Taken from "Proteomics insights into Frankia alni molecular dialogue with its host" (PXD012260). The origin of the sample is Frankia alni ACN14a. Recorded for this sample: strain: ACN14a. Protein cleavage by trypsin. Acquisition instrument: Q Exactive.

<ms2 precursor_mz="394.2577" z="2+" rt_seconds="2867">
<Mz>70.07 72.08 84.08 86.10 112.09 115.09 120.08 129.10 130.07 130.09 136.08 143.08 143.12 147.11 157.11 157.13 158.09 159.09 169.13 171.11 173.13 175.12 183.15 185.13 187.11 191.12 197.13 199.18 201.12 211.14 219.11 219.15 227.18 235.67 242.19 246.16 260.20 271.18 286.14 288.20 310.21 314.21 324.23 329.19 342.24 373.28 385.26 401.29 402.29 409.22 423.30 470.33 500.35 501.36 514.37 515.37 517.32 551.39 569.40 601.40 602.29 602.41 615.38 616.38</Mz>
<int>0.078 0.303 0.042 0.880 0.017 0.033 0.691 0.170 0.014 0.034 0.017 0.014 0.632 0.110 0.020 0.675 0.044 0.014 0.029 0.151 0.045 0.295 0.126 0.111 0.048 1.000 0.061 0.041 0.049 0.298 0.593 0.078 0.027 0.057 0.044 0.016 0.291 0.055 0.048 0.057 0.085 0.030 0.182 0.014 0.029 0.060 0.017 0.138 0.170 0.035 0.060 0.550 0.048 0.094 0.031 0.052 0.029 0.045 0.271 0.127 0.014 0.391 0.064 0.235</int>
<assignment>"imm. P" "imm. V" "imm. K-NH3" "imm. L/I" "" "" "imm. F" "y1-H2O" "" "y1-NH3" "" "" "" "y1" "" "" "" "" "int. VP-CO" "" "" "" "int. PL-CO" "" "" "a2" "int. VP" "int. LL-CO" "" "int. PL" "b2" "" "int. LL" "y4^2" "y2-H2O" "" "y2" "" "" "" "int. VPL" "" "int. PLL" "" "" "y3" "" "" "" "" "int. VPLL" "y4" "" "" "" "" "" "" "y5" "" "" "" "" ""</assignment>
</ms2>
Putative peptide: AFVPLLK
ID confidence: 0.99
Modified residues: none
Elemental formula: C40H66N8O8
Monoisotopic mass: 786.5004 Da
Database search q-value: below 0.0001
Protein: Short-chain dehydrogenase/reductase (FRAAL0420, Q0RTK3)
Location: 137-143
Organism: Frankia alni
Neutral mass: 786.501 Da
Order taken from the database: A1-F2
Another precursor seems to contribute: GLDVLLR [z=2] - b2 171.11, y1 175.12, b3 286.14, y2 288.20, y3 401.29, y4 500.35, y5 615.38